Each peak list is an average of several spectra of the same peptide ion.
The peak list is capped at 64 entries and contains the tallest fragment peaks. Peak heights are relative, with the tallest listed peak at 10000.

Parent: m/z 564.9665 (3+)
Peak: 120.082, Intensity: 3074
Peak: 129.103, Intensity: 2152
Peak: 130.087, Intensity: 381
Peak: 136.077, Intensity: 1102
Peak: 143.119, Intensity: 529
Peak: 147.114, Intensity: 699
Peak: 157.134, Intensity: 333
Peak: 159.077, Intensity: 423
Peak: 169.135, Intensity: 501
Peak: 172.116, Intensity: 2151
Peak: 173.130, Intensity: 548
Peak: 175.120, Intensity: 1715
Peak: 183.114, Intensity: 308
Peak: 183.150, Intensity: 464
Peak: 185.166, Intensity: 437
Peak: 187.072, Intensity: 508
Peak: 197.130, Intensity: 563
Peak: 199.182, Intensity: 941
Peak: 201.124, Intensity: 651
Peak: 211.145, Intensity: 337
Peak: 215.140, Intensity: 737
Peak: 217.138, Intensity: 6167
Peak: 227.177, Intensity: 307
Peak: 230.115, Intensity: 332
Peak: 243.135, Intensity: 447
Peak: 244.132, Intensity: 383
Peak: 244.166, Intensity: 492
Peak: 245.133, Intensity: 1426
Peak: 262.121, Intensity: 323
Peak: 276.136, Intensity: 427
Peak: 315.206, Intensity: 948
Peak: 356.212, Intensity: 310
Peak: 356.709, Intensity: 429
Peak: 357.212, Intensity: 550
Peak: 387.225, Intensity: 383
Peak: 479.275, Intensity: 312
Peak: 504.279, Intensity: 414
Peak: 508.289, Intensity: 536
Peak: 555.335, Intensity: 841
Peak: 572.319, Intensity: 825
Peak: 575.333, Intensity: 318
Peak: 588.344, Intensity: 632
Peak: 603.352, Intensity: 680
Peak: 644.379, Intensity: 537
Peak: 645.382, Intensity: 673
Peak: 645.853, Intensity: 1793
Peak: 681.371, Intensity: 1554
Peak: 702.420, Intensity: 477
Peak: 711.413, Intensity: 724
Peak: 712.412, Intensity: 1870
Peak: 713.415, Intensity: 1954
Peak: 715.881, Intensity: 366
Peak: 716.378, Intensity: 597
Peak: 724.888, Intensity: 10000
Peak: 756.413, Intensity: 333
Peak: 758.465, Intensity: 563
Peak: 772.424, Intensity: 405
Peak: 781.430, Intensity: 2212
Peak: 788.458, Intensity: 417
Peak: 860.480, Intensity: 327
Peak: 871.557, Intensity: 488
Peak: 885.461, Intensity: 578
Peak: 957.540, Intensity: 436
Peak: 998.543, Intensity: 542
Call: MLSAFQLENNRLTR
Reliability: very high, 99%
Modified residues: none
Formula: C72H121N23O22S
Monoisotopic mass: 1691.8777 Da
Matched intensity: 58%
Bond coverage: 8 of 13
From protein: Magnesium transport protein CorA (corA, P0ABI4)
Protein's organism: Escherichia coli
Order not shown by the fragments: L7-E8, N9-T13
Peaks accounted for:
  120.082 Imm-F
  159.077 SA internal
  173.130 LS-CO internal
  175.120 y(1)
  183.114 LS-H2O internal
  197.130 LT-H2O internal
  201.124 LS internal
  215.140 LT internal
  217.138 a(2)
  243.135 LE internal
  245.133 b(2)
  276.136 FQ internal
  387.225 y(6)++
  508.289 y(8)++
  572.319 y(9)++
  645.853 y(10)++
  681.371 y(11)++
  715.881 y(12)-H2O++
  716.378 y(12)-NH3++
  724.888 y(12)++
  756.413 y(6)-NH3
  772.424 y(13)-H2O++
  781.430 y(13)++
  885.461 y(7)-NH3
  998.543 y(8)-NH3

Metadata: The biological material was derived from Escherichia coli. Note that fragmentation was by HCD.